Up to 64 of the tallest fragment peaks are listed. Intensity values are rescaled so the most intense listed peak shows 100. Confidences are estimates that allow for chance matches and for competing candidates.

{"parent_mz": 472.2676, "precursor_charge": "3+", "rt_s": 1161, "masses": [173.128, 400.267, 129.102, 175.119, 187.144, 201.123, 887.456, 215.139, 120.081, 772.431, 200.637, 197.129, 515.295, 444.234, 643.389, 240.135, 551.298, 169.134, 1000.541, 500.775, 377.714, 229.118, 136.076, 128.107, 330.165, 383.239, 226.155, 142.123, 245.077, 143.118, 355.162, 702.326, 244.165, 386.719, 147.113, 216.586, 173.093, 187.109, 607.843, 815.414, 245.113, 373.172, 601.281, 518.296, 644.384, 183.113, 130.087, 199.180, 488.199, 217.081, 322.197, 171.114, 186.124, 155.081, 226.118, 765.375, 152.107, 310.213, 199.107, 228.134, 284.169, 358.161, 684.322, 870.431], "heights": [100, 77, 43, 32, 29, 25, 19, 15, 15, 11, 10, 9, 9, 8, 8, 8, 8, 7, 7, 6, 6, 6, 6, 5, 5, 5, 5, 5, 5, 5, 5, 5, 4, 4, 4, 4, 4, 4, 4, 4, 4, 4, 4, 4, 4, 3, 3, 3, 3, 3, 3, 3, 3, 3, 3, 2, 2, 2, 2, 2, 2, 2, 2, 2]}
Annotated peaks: [(173.128, "a2"), (175.119, "y1"), (183.113, "b2-H2O"), (187.144, "LT-CO internal"), (197.129, "LT-H2O internal"), (200.637, "y3++"), (201.123, "b2"), (215.139, "LT internal"), (217.081, "DE-CO internal"), (226.155, "PK internal"), (229.118, "LD internal"), (245.077, "DE internal"), (322.197, "y5++"), (330.165, "TLD internal"), (355.162, "DEK-H2O internal"), (358.161, "LDE internal"), (373.172, "DEK internal"), (377.714, "y6-H2O++"), (383.239, "y3-NH3"), (386.719, "y6++"), (400.267, "y3"), (444.234, "y7++"), (488.199, "DEKD internal"), (500.775, "y8++"), (515.295, "y4"), (551.298, "y9++"), (607.843, "y10++"), (643.389, "y5"), (772.431, "y6"), (870.431, "y7-NH3"), (887.456, "y7"), (1000.541, "y8")]
Top hit: SLLTLDEKDPKR 99%
Modifications: none
Chemical formula: C61H107N17O21
Monoisotopic mass: 1413.7827 Da
Explained intensity: 72%
Cleavages seen: 9 of 11
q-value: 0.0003

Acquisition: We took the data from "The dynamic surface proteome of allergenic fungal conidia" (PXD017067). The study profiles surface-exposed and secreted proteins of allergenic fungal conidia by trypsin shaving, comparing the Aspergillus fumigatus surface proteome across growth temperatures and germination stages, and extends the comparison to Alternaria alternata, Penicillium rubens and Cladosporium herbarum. Experimental condition: organism: Alternaria alternata; material: resting conidia. Proteins were subjected to digestion with trypsin. MS instrument: Q Exactive.